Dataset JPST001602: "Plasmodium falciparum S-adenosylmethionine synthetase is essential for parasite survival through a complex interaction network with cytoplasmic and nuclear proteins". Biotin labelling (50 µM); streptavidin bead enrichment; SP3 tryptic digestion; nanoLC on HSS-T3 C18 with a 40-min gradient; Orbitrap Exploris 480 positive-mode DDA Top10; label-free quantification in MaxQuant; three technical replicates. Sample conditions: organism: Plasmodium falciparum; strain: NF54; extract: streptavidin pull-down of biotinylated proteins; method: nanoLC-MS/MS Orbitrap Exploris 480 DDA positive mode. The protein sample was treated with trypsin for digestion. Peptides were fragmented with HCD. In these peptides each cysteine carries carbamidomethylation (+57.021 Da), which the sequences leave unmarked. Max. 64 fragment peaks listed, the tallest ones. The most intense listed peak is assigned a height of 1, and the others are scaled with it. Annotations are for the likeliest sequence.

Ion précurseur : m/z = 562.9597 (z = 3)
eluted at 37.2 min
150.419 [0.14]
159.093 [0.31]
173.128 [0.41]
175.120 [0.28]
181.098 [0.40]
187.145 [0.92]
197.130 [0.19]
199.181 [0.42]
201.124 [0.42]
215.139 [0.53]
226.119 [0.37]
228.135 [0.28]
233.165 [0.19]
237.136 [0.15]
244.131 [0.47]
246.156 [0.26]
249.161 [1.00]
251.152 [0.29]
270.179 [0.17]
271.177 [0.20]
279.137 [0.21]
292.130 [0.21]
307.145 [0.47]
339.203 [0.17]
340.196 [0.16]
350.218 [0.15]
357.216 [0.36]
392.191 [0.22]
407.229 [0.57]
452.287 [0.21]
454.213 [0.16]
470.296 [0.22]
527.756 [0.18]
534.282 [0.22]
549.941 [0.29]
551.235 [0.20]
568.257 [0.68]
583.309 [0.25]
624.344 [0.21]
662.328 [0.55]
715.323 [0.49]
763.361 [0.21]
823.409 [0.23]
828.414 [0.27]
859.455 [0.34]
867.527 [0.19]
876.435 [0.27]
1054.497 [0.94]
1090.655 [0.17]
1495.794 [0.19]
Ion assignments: y2 307.145 | y3 454.213 | y4 568.257 | y5 715.323 | y6 828.414 | y8 1054.497 | y8²⁺ 527.756 | b7 859.455 | y4-NH3 551.235 | a2 249.161 | int(IDK) 357.216 | int(IDKL) 470.296
Leading candidate: YIDKLPELFNFCK, very strong
Modifications: only the fixed ones
Elemental formula: C80H119N17O21S
Precursor mass error: +5.1 ppm
Matched intensity: 32%
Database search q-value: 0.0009
Observed mass: 1685.857 Da
Order not shown by the fragments: Y1-L5, P6-E7, C12-K13